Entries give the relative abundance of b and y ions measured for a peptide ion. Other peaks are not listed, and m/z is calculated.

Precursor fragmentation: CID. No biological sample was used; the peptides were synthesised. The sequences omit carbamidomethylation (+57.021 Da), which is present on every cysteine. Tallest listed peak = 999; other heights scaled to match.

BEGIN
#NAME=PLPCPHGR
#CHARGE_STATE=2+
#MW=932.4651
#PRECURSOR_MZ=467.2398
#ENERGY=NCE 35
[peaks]
m/z:362.171 rel_int:999 label:y6++
m/z:723.336 rel_int:414 label:y6
m/z:211.144 rel_int:91 label:b2
m/z:418.713 rel_int:46 label:y7++
m/z:626.283 rel_int:20 label:y5
m/z:175.119 rel_int:16 label:y1
m/z:232.140 rel_int:12 label:y2
m/z:313.645 rel_int:7 label:y5++
m/z:759.361 rel_int:7 label:b7
m/z:702.339 rel_int:6 label:b6
m/z:308.197 rel_int:6 label:b3
m/z:380.184 rel_int:5 label:b7++
m/z:565.280 rel_int:5 label:b5
m/z:836.420 rel_int:4 label:y7
m/z:369.199 rel_int:3 label:y3
m/z:468.228 rel_int:1 label:b4
END

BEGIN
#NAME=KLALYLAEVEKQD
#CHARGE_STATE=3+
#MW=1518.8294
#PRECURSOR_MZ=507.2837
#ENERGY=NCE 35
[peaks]
m/z:693.903 rel_int:999 label:b12++
m/z:519.241 rel_int:513 label:y4
m/z:618.309 rel_int:339 label:y5
m/z:451.771 rel_int:289 label:b8++
m/z:565.826 rel_int:289 label:b10++
m/z:702.455 rel_int:287 label:b6
m/z:387.250 rel_int:284 label:b7++
m/z:902.535 rel_int:240 label:b8
m/z:390.198 rel_int:214 label:y3
m/z:773.492 rel_int:203 label:b7
m/z:589.371 rel_int:200 label:b5
m/z:747.352 rel_int:195 label:y6
m/z:426.307 rel_int:189 label:b4
m/z:409.698 rel_int:167 label:y7++
m/z:629.874 rel_int:160 label:b11++
m/z:309.658 rel_int:152 label:y5++
m/z:374.180 rel_int:113 label:y6++
m/z:351.731 rel_int:97 label:b6++
m/z:818.389 rel_int:67 label:y7
m/z:466.240 rel_int:57 label:y8++
m/z:262.103 rel_int:54 label:y2
m/z:501.305 rel_int:32 label:b9++
m/z:547.772 rel_int:27 label:y9++
m/z:696.374 rel_int:25 label:y12++
m/z:1258.741 rel_int:23 label:b11
m/z:313.223 rel_int:21 label:b3
m/z:1130.646 rel_int:21 label:b10
m/z:1001.603 rel_int:20 label:b9
m/z:242.186 rel_int:13 label:b2
m/z:260.124 rel_int:8 label:y4++
m/z:295.189 rel_int:4 label:b5++
m/z:604.314 rel_int:4 label:y10++
m/z:931.473 rel_int:3 label:y8
m/z:157.115 rel_int:2 label:b3++
END

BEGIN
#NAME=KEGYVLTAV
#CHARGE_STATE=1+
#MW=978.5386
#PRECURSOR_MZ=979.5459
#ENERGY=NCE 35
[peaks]
m/z:862.467 rel_int:999 label:b8
m/z:791.430 rel_int:601 label:b7
m/z:690.382 rel_int:598 label:b6
m/z:577.298 rel_int:242 label:b5
m/z:403.255 rel_int:42 label:y4
m/z:478.230 rel_int:41 label:b4
m/z:851.451 rel_int:25 label:y8
m/z:502.324 rel_int:12 label:y5
m/z:315.166 rel_int:8 label:b3
m/z:722.408 rel_int:5 label:y7
m/z:665.387 rel_int:4 label:y6
m/z:290.171 rel_int:3 label:y3
END

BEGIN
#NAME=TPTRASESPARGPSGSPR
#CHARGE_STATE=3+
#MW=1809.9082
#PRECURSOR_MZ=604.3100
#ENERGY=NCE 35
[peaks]
m/z:534.781 rel_int:999 label:y11++
m/z:743.368 rel_int:411 label:b7
m/z:657.331 rel_int:297 label:y7
m/z:678.337 rel_int:282 label:y14++
m/z:770.379 rel_int:249 label:b16++
m/z:577.799 rel_int:192 label:b11++
m/z:642.818 rel_int:127 label:y13++
m/z:756.387 rel_int:99 label:y15++
m/z:830.400 rel_int:80 label:b8
m/z:527.294 rel_int:78 label:b5
m/z:491.265 rel_int:76 label:y10++
m/z:726.863 rel_int:73 label:b15++
m/z:818.906 rel_int:61 label:b17++
m/z:503.257 rel_int:40 label:y5
m/z:416.225 rel_int:36 label:y4
m/z:456.257 rel_int:33 label:b4
m/z:813.433 rel_int:26 label:y8
m/z:272.172 rel_int:24 label:y2
m/z:614.326 rel_int:24 label:b6
m/z:407.220 rel_int:24 label:y8++
m/z:300.659 rel_int:22 label:y6++
m/z:698.352 rel_int:22 label:b14++
m/z:998.490 rel_int:19 label:b10
m/z:442.738 rel_int:18 label:y9++
m/z:806.911 rel_int:12 label:y16++
m/z:175.119 rel_int:8 label:y1
m/z:329.169 rel_int:8 label:y7++
m/z:199.108 rel_int:6 label:b2
m/z:600.310 rel_int:6 label:y6
m/z:599.302 rel_int:6 label:y12++
m/z:464.230 rel_int:6 label:b9++
m/z:654.836 rel_int:5 label:b13++
m/z:359.204 rel_int:4 label:y3
m/z:981.522 rel_int:4 label:y10
m/z:927.453 rel_int:3 label:b9
m/z:1068.554 rel_int:3 label:y11
m/z:372.188 rel_int:2 label:b7++
m/z:264.150 rel_int:2 label:b5++
m/z:252.132 rel_int:1 label:y5++
m/z:1154.591 rel_int:1 label:b11
m/z:855.438 rel_int:1 label:y17++
m/z:1308.666 rel_int:1 label:b13
m/z:884.470 rel_int:1 label:y9
m/z:228.632 rel_int:1 label:b4++
m/z:180.106 rel_int:1 label:y3++
END

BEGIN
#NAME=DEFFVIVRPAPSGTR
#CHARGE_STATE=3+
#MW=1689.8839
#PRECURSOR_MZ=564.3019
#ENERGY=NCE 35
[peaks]
m/z:723.914 rel_int:999 label:y13++
m/z:503.771 rel_int:789 label:b8++
m/z:576.846 rel_int:510 label:y11++
m/z:685.363 rel_int:497 label:y7
m/z:650.380 rel_int:331 label:y12++
m/z:527.312 rel_int:302 label:y10++
m/z:421.236 rel_int:163 label:y8++
m/z:470.770 rel_int:156 label:y9++
m/z:245.077 rel_int:139 label:b2
m/z:539.214 rel_int:111 label:b4
m/z:392.145 rel_int:110 label:b3
m/z:638.282 rel_int:87 label:b5
m/z:517.273 rel_int:63 label:y5
m/z:751.366 rel_int:55 label:b6
m/z:850.435 rel_int:40 label:b7
m/z:552.298 rel_int:39 label:b9++
m/z:343.185 rel_int:38 label:y7++
m/z:588.310 rel_int:21 label:y6
m/z:1006.536 rel_int:18 label:b8
m/z:587.816 rel_int:17 label:b10++
m/z:175.119 rel_int:13 label:y1
m/z:636.343 rel_int:11 label:b11++
m/z:788.436 rel_int:9 label:y14++
m/z:259.140 rel_int:8 label:y5++
m/z:1174.625 rel_int:3 label:b10
m/z:420.220 rel_int:3 label:y4
m/z:333.188 rel_int:1 label:y3
m/z:841.464 rel_int:1 label:y8
m/z:276.167 rel_int:1 label:y2
m/z:940.532 rel_int:1 label:y9
m/z:167.098 rel_int:1 label:y3++
END

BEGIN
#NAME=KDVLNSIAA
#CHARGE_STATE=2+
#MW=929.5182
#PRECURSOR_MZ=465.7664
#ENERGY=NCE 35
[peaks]
m/z:421.243 rel_int:999 label:b8++
m/z:770.441 rel_int:636 label:b7
m/z:841.478 rel_int:233 label:b8
m/z:456.282 rel_int:210 label:b4
m/z:385.724 rel_int:196 label:b7++
m/z:161.092 rel_int:186 label:y2
m/z:570.325 rel_int:100 label:b5
m/z:361.208 rel_int:93 label:y4
m/z:657.357 rel_int:42 label:b6
m/z:343.198 rel_int:34 label:b3
m/z:475.251 rel_int:33 label:y5
m/z:588.335 rel_int:24 label:y6
m/z:274.176 rel_int:14 label:y3
m/z:244.129 rel_int:5 label:b2
m/z:687.404 rel_int:4 label:y7
m/z:329.182 rel_int:3 label:b6++
END

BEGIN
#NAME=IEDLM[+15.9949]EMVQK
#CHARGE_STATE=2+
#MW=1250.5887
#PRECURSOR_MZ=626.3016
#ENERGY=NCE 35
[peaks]
m/z:1009.469 rel_int:999 label:y8
m/z:618.280 rel_int:536 label:b5
m/z:781.358 rel_int:457 label:y6
m/z:358.161 rel_int:251 label:b3
m/z:505.238 rel_int:233 label:y8++
m/z:505.280 rel_int:233 label:y4
m/z:243.134 rel_int:215 label:b2
m/z:1105.490 rel_int:211 label:b9
m/z:374.240 rel_int:185 label:y3
m/z:634.323 rel_int:180 label:y5
m/z:894.442 rel_int:178 label:y7
m/z:977.432 rel_int:178 label:b8
m/z:878.363 rel_int:132 label:b7
m/z:471.245 rel_int:101 label:b4
m/z:747.323 rel_int:92 label:b6
m/z:1138.512 rel_int:90 label:y9
m/z:275.171 rel_int:88 label:y2
m/z:569.760 rel_int:86 label:y9++
m/z:447.725 rel_int:27 label:y7++
m/z:391.183 rel_int:25 label:y6++
m/z:317.665 rel_int:18 label:y5++
END

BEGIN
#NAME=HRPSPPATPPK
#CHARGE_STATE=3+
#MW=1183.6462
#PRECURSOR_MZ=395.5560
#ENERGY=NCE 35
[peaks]
m/z:422.725 rel_int:999 label:b8++
m/z:610.356 rel_int:958 label:y6
m/z:341.218 rel_int:775 label:y3
m/z:372.201 rel_int:718 label:b7++
m/z:288.156 rel_int:671 label:b5++
m/z:354.208 rel_int:586 label:y7++
m/z:336.682 rel_int:430 label:b6++
m/z:519.778 rel_int:400 label:b10++
m/z:471.251 rel_int:388 label:b9++
m/z:294.167 rel_int:319 label:b2
m/z:244.166 rel_int:267 label:y2
m/z:478.252 rel_int:238 label:b4
m/z:442.266 rel_int:234 label:y4
m/z:446.250 rel_int:210 label:y9++
m/z:513.303 rel_int:199 label:y5
m/z:524.301 rel_int:181 label:y10++
m/z:239.630 rel_int:157 label:b4++
m/z:147.113 rel_int:144 label:y1
m/z:305.682 rel_int:142 label:y6++
m/z:707.409 rel_int:129 label:y7
m/z:743.395 rel_int:81 label:b7
m/z:844.442 rel_int:75 label:b8
m/z:575.305 rel_int:28 label:b5
m/z:221.637 rel_int:27 label:y4++
m/z:891.493 rel_int:24 label:y9
m/z:257.155 rel_int:19 label:y5++
m/z:171.113 rel_int:14 label:y3++
m/z:391.220 rel_int:13 label:b3
m/z:196.114 rel_int:12 label:b3++
m/z:794.441 rel_int:7 label:y8
m/z:672.358 rel_int:6 label:b6
m/z:122.586 rel_int:1 label:y2++
m/z:941.495 rel_int:1 label:b9
END

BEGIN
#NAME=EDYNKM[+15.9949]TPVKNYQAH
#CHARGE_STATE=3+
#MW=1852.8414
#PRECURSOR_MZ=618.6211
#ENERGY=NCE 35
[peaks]
m/z:849.893 rel_int:999 label:b14++
m/z:602.793 rel_int:589 label:y10++
m/z:805.393 rel_int:428 label:y13++
m/z:666.840 rel_int:363 label:y11++
m/z:723.862 rel_int:313 label:y12++
m/z:632.279 rel_int:237 label:y5
m/z:478.751 rel_int:218 label:y8++
m/z:814.375 rel_int:185 label:b13++
m/z:797.313 rel_int:144 label:b6
m/z:859.442 rel_int:142 label:y7
m/z:227.114 rel_int:135 label:y2
m/z:898.361 rel_int:132 label:b7
m/z:760.374 rel_int:130 label:y6
m/z:1094.482 rel_int:108 label:b9
m/z:380.690 rel_int:107 label:y6++
m/z:518.236 rel_int:97 label:y4
m/z:529.275 rel_int:91 label:y9++
m/z:956.495 rel_int:89 label:y8
m/z:750.345 rel_int:71 label:b12++
m/z:668.814 rel_int:57 label:b11++
m/z:245.077 rel_int:30 label:b2
m/z:449.684 rel_int:27 label:b7++
m/z:522.183 rel_int:26 label:b4
m/z:408.140 rel_int:22 label:b3
m/z:547.745 rel_int:20 label:b9++
m/z:430.225 rel_int:20 label:y7++
m/z:995.414 rel_int:20 label:b8
m/z:355.172 rel_int:16 label:y3
m/z:650.278 rel_int:16 label:b5
m/z:316.643 rel_int:13 label:y5++
m/z:1222.577 rel_int:10 label:b10
m/z:399.160 rel_int:10 label:b6++
m/z:1204.578 rel_int:4 label:y10
m/z:498.211 rel_int:4 label:b8++
END

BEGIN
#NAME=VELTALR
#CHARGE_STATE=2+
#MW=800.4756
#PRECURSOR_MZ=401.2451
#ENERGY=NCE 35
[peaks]
m/z:573.372 rel_int:999 label:y5
m/z:229.118 rel_int:525 label:b2
m/z:460.288 rel_int:237 label:y4
m/z:342.202 rel_int:122 label:b3
m/z:359.240 rel_int:63 label:y3
m/z:702.414 rel_int:54 label:y6
m/z:443.250 rel_int:34 label:b4
m/z:288.203 rel_int:24 label:y2
m/z:287.190 rel_int:15 label:y5++
m/z:175.119 rel_int:13 label:y1
m/z:514.287 rel_int:13 label:b5
m/z:627.371 rel_int:9 label:b6
m/z:351.711 rel_int:4 label:y6++
END

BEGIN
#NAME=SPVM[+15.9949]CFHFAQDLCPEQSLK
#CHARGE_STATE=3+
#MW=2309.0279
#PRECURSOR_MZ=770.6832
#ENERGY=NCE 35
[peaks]
m/z:701.383 rel_int:999 label:y6
m/z:668.776 rel_int:842 label:b11++
m/z:861.413 rel_int:833 label:y7
m/z:725.318 rel_int:387 label:b12++
m/z:1013.945 rel_int:270 label:y16++
m/z:805.333 rel_int:249 label:b13++
m/z:1089.525 rel_int:245 label:y9
m/z:974.498 rel_int:238 label:y8
m/z:1063.479 rel_int:192 label:y17++
m/z:982.410 rel_int:146 label:b16++
m/z:611.263 rel_int:145 label:b10++
m/z:431.196 rel_int:138 label:b4
m/z:431.210 rel_int:138 label:y7++
m/z:1217.583 rel_int:134 label:y10
m/z:547.233 rel_int:127 label:b9++
m/z:875.354 rel_int:114 label:b7
m/z:1288.620 rel_int:96 label:y11
m/z:940.427 rel_int:88 label:y15++
m/z:1082.469 rel_int:88 label:b18++
m/z:438.181 rel_int:87 label:b7++
m/z:718.348 rel_int:84 label:y12++
m/z:1093.459 rel_int:81 label:b9
m/z:511.715 rel_int:81 label:b8++
m/z:591.227 rel_int:79 label:b5
m/z:609.295 rel_int:76 label:y10++
m/z:1336.545 rel_int:70 label:b11
m/z:347.229 rel_int:61 label:y3
m/z:1025.926 rel_int:60 label:b17++
m/z:604.330 rel_int:54 label:y5
m/z:1449.629 rel_int:54 label:b12
m/z:1022.422 rel_int:53 label:b8
m/z:475.287 rel_int:49 label:y4
m/z:918.381 rel_int:43 label:b15++
m/z:1221.518 rel_int:43 label:b10
m/z:786.877 rel_int:34 label:y13++
m/z:487.752 rel_int:22 label:y8++
m/z:1609.660 rel_int:22 label:b13
m/z:284.160 rel_int:18 label:b3
m/z:351.195 rel_int:18 label:y6++
m/z:860.412 rel_int:18 label:y14++
m/z:260.197 rel_int:15 label:y2
m/z:1435.689 rel_int:11 label:y12
m/z:545.266 rel_int:11 label:y9++
m/z:1112.005 rel_int:11 label:y18++
m/z:644.814 rel_int:7 label:y11++
END

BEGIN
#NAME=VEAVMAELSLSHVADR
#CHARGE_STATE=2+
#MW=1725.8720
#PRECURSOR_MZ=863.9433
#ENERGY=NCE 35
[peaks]
m/z:884.458 rel_int:999 label:y8
m/z:684.342 rel_int:787 label:y6
m/z:997.543 rel_int:656 label:y9
m/z:1126.585 rel_int:617 label:y10
m/z:1197.622 rel_int:599 label:y11
m/z:1328.663 rel_int:486 label:y12
m/z:797.426 rel_int:463 label:y7
m/z:597.310 rel_int:438 label:y5
m/z:749.888 rel_int:420 label:y14++
m/z:1366.703 rel_int:213 label:b13
m/z:1552.768 rel_int:199 label:b15
m/z:664.835 rel_int:198 label:y12++
m/z:714.369 rel_int:179 label:y13++
m/z:843.428 rel_int:169 label:b8
m/z:730.344 rel_int:146 label:b7
m/z:460.251 rel_int:134 label:y4
m/z:814.409 rel_int:124 label:y15++
m/z:361.183 rel_int:123 label:y3
m/z:599.315 rel_int:116 label:y11++
m/z:300.155 rel_int:109 label:b3
m/z:1130.576 rel_int:101 label:b11
m/z:1267.635 rel_int:99 label:b12
m/z:601.301 rel_int:85 label:b6
m/z:1437.741 rel_int:83 label:b14
m/z:399.224 rel_int:78 label:b4
m/z:930.460 rel_int:77 label:b9
m/z:530.264 rel_int:55 label:b5
m/z:1427.731 rel_int:55 label:y13
m/z:1043.544 rel_int:40 label:b10
m/z:290.146 rel_int:36 label:y2
m/z:1498.768 rel_int:30 label:y14
m/z:442.733 rel_int:29 label:y8++
m/z:563.796 rel_int:28 label:y10++
m/z:776.887 rel_int:18 label:b15++
m/z:683.855 rel_int:16 label:b13++
m/z:499.275 rel_int:14 label:y9++
m/z:719.374 rel_int:11 label:b14++
m/z:634.321 rel_int:10 label:b12++
END

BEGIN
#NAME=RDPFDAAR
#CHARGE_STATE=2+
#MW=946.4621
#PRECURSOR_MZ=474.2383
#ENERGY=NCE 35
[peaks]
m/z:631.283 rel_int:999 label:b5
m/z:317.193 rel_int:971 label:y3
m/z:676.341 rel_int:876 label:y6
m/z:272.135 rel_int:584 label:b2
m/z:175.119 rel_int:196 label:y1
m/z:773.358 rel_int:189 label:b7
m/z:702.321 rel_int:86 label:b6
m/z:791.368 rel_int:70 label:y7
m/z:432.220 rel_int:24 label:y4
m/z:516.257 rel_int:23 label:b4
m/z:338.674 rel_int:22 label:y6++
m/z:579.289 rel_int:10 label:y5
m/z:246.156 rel_int:8 label:y2
m/z:387.182 rel_int:8 label:b7++
m/z:369.188 rel_int:7 label:b3
m/z:351.664 rel_int:7 label:b6++
m/z:316.145 rel_int:6 label:b5++
m/z:396.188 rel_int:2 label:y7++
m/z:290.148 rel_int:1 label:y5++
END